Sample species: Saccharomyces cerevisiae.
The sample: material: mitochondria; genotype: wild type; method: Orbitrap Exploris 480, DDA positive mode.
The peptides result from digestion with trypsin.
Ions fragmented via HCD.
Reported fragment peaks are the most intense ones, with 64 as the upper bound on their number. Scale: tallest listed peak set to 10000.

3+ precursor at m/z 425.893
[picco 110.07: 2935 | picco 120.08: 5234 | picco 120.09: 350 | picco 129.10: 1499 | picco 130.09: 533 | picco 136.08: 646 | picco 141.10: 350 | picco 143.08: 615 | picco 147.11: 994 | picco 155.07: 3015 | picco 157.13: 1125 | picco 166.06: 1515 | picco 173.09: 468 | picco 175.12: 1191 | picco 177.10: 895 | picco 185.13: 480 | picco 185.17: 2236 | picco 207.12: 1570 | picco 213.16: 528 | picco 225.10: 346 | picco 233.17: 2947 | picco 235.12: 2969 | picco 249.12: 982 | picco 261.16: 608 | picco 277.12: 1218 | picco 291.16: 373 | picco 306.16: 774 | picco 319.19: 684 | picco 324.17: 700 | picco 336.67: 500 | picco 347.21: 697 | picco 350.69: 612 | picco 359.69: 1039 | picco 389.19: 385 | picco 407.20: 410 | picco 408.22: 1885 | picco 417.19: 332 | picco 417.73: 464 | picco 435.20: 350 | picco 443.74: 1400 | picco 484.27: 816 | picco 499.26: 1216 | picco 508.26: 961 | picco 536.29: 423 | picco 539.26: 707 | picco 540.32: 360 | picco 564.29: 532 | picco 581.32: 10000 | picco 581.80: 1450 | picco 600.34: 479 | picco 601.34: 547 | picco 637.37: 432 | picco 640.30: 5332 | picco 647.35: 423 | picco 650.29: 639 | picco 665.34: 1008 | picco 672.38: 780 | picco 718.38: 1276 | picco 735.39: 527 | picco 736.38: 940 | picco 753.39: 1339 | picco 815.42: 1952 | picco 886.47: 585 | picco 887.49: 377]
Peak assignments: y1 +R (175.12) | y3 +AT (347.21) | y4 +H (484.27) | y5 +P (581.32) | y5^2 (291.16) | y6 +H (718.38) | y6^2 (359.69) | y7 +P (815.42) | y7^2 (408.22) | y8 +A (886.47) | y8^2 (443.74) | y9^2 +E (508.26) | y10^2 +F (581.80) | b2 +IF (261.16) | y5-NH3 (564.29) | y6-H2O^2 (350.69) | y9-H2O^2 (499.26) | a2 (233.17) | int. AT (173.09) | int. PH-CO (207.12) | int. PH (235.12) | int. FE-CO (249.12) | int. FE (277.12) | int. APH (306.16) | imm(H) (110.07) | imm(F) (120.08)
Peptide: IFEAPHPHATR
Match confidence: confident, 99%
Modifications: none
Theoretical neutral mass: 1274.6520 Da
Matched intensity: 58%
Backbone bonds with an ion: 9 of 10
Organism: Saccharomyces cerevisiae
Order not shown by the fragments: A9-T10